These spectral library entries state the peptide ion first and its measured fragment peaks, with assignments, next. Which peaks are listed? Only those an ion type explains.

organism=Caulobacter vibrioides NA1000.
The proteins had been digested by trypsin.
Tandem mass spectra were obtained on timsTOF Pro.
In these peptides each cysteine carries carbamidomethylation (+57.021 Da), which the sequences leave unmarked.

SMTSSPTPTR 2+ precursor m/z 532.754
977.477 / 63 y9+ | 846.425 / 635 y8+ | 745.380 / 327 y7+ | 658.348 / 324 y6+ | 571.318 / 1000 y5+ |
523.746 / 97 parent-H2O++ | 494.197 / 68 b5+ | 480.228 / 52 y9-H2O++ | 389.142 / 57 b4-H2O+ | 373.217 / 152 y3+ |
356.193 / 79 y3-NH3+ | 302.119 / 54 b3-H2O+
Probability: 0.99